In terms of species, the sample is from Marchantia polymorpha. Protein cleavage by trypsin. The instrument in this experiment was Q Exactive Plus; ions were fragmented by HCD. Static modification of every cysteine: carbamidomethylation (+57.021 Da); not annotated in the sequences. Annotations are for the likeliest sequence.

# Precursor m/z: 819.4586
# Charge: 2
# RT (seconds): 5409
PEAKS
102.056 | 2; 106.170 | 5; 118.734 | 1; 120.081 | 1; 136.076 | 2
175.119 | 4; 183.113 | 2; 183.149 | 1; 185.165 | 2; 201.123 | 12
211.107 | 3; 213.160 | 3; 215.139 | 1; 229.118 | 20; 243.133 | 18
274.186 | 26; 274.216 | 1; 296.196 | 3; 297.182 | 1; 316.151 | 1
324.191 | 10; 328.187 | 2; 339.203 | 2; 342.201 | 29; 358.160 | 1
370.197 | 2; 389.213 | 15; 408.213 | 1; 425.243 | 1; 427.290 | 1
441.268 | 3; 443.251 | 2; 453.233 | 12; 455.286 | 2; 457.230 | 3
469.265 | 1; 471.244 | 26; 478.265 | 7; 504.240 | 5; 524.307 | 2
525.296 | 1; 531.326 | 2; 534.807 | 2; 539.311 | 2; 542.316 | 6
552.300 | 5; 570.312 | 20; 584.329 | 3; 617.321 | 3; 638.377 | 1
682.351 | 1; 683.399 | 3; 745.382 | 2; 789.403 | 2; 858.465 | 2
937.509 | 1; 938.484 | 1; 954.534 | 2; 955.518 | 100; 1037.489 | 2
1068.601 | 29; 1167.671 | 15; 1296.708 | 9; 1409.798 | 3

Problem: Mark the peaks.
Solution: 175.119 -> y(1), 274.186 -> y(2), 389.213 -> y(3), 504.240 -> y(4), 617.321 -> y(5), 745.382 -> y(6), 858.465 -> y(7), 955.518 -> y(8), 478.265 -> y(8)(2+), 1068.601 -> y(9), 534.807 -> y(9)(2+), 1167.671 -> y(10), 1296.708 -> y(11), 1409.798 -> y(12), 229.118 -> b(2), 342.201 -> b(3), 471.244 -> b(4), 570.312 -> b(5), 683.399 -> b(6), 937.509 -> y(8)-H2O, 938.484 -> y(8)-NH3, 211.107 -> b(2)-H2O, 324.191 -> b(3)-H2O, 453.233 -> b(4)-H2O, 552.300 -> b(5)-H2O, 102.056 -> a(1), 201.123 -> a(2), 443.251 -> a(4), 542.316 -> a(5), 185.165 -> internal VL-CO, 213.160 -> internal VL, 215.139 -> internal LE-CO, 243.133 -> internal LE, 339.203 -> internal PLQ, 441.268 -> internal VLEV, 455.286 -> internal LEVI

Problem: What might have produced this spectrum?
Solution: EVLEVIPLQLN(deam)DVR (confidence 99%)

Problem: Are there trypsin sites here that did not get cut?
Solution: No.

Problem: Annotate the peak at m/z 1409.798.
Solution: The m/z 1409.798 peak is y(12), meaning the last 12 residues (LEVIPLQLNDVR), charge 1+.

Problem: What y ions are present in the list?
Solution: y1, y2, y3, y4, y5, y6, y7, y8, y9, y10, y11 and y12.